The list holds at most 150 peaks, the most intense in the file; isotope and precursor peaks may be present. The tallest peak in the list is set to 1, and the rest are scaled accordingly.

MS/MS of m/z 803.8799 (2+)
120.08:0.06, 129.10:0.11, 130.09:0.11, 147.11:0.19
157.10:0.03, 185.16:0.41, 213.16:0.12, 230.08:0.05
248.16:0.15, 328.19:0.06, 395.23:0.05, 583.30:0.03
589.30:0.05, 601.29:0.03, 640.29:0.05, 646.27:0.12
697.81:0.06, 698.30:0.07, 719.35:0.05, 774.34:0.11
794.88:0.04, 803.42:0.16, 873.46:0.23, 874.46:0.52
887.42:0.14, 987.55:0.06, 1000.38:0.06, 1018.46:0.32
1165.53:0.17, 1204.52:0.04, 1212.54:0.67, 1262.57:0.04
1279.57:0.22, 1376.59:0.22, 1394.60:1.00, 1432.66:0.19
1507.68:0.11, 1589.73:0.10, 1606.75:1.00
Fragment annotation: y1 = 147.11; y2 = 248.16; y3 = 395.23; y7 = 774.34; y8 = 887.42; y9 = 1018.46; y10 = 1165.53; y11 = 1279.57; y11++ = 640.29; y12 = 1394.60; y12++ = 697.81; y13 = 1507.68; b2 = 213.16; b3 = 328.19; b5 = 589.30; b11 = 1212.54; y1-H2O = 129.10; y1-NH3 = 130.09; y12-H2O = 1376.59; a2 = 185.16; precursor-H2O++ = 794.88; precursor = 1606.75; int DN = 230.08; imm(F) = 120.08; y12++ 13C = 698.30
Possible peptides: {"VIDNFMIQGGDFTK, carrying a sodium ion in place of a proton (+21.982 Da) at an undetermined site": "90%"}

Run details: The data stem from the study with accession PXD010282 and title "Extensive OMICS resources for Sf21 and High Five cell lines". Organisms in this study: Spodoptera frugiperda and Trichoplusia ni. Sample details: strain: High Five; material: cells; extract: tryptic peptides, high pH reversed-phase prefractionated; method: MaxQuant Andromeda peak list, HCD FTMS. Cleavage enzyme: trypsin. Fragment m/z values are singly charged equivalents where a charge could be assigned, and as recorded otherwise.